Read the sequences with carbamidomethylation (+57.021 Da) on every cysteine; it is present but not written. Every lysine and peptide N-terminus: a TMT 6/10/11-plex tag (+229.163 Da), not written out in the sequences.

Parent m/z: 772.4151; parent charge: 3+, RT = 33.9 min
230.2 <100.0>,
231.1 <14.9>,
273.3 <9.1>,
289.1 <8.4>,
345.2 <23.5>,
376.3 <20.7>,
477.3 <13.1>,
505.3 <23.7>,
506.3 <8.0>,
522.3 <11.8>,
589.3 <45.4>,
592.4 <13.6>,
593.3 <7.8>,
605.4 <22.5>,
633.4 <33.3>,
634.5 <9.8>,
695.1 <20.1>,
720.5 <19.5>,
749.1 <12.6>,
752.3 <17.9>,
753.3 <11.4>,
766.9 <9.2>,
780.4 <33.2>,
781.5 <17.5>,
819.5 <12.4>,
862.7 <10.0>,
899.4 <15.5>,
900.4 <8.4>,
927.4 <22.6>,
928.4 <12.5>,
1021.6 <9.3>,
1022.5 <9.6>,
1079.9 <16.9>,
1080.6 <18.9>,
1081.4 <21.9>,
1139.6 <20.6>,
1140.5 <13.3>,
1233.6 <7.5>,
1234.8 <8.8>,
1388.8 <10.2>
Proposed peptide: DCQFFPDKVQSEK (99%)
Elemental formula: C95[13C]12H166N21[15N]3O30S
Share of listed intensity explained: 60%
Cleavages seen: 10 of 12
Neutral mass: 2314.223 Da
Order not shown by the fragments: C2-Q3, P6-D7
Interpreted peaks: {"345.2": "b1+", "376.3": "y1+", "477.3": "a2+", "505.3": "y2+", "506.3": "y2+ iso1", "589.3": "y6++", "592.4": "y3+", "605.4": "a3+", "633.4": "b3+", "634.5": "b3+ iso1", "695.1": "y8++", "720.5": "y4+", "749.1": "b8++", "780.4": "b4+", "781.5": "b4+ iso1", "819.5": "y5+", "862.7": "b10++", "899.4": "a5+", "927.4": "b5+", "928.4": "b5+ iso1", "1139.6": "b7+", "1140.5": "b7+ iso1", "1388.8": "y8+"}

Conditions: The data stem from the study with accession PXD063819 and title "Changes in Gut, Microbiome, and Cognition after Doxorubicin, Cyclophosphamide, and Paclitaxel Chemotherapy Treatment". Sample origin: Mus musculus. The enzyme used for digestion was trypsin. Mass spectrometer: Orbitrap Eclipse. The fragment scans are low resolution (about ±0.5 m/z).